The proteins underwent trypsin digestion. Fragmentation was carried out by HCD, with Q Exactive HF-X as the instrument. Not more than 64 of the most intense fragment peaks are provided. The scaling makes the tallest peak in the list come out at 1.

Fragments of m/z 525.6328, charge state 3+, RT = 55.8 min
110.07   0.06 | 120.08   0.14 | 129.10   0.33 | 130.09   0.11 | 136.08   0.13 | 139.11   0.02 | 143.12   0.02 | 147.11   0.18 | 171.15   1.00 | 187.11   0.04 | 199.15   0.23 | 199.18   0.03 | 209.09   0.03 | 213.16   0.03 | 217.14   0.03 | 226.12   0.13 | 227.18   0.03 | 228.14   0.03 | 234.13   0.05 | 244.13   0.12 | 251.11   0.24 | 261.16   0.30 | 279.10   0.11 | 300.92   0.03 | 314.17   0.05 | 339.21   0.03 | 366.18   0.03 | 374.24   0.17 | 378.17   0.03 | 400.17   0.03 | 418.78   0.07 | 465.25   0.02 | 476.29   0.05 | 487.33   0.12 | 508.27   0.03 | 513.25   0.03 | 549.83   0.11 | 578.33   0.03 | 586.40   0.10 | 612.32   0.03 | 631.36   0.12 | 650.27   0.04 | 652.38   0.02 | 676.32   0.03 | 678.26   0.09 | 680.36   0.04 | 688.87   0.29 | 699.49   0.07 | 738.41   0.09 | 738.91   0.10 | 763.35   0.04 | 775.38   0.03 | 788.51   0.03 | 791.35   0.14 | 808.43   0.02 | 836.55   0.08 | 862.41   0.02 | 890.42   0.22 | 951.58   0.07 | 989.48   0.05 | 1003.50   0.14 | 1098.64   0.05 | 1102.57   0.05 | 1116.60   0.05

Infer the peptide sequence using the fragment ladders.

Precursor: m/z 525.6328; charge: 3+; neutral mass: 1573.877 Da.

y series, read from the C-terminus, beginning at water plus a proton (19.018):
y1 147.11: +128.09 = K
y2 261.16: +114.05 = N
y3 374.24: +113.08 = L/I
y4 487.33: +113.09 = L/I
y5 586.40: +99.07 = V
y6 699.49: +113.09 = L/I
y7 836.55: +137.06 = H
y8 951.58: +115.03 = D
y9 1098.64: +147.06 = F
Subtracting the last y ion from MH+: 476.24 = a gap of unknown composition

Stepping through the b ions from the N-terminus, beginning from a proton (1.007):
b2 199.15: +198.14 = maybe V + V
b3 314.17: +115.02 = D
b ion 989.48: +675.31 = a gap of unknown composition

Joining the ladders at b 314.17 and y 1098.64: 163.08 = Y

Putting the steps together: <198.14>DYFDHLVLLNK. This is not a full sequence. Each L may be isoleucine.

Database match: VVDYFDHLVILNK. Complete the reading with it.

VV weighs 198.137, for the gap of 198.14.
The whole peptide comes to 1573.850 Da, against 1573.877 measured.

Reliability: 99%
Explained peaks: 110.07 is imm(H), 120.08 is imm(F), 129.10 is y1-H2O, 130.09 is y1-NH3, 136.08 is imm(Y), 147.11 is y1, 171.15 is a2, 199.15 is b2, 199.18 is IL-CO internal, 213.16 is LV internal, 227.18 is IL internal, 228.14 is LN internal, 244.13 is y2-NH3, 251.11 is DY-CO internal, 261.16 is y2, 279.10 is DY internal, 314.17 is b3, 366.18 is DHL internal, 374.24 is y3, 378.17 is VDY internal, 400.17 is FDH internal, 418.78 is y7(2+), 465.25 is DHLV internal, 476.29 is y8(2+), 487.33 is y4, 513.25 is FDHL internal, 549.83 is y9(2+), 586.40 is y5, 631.36 is y10(2+), 680.36 is y11-NH3(2+), 688.87 is y11(2+), 699.49 is y6, 738.41 is y12(2+), 738.91 is y12(2+) 13C, 836.55 is y7, 951.58 is y8, 989.48 is b8, 1098.64 is y9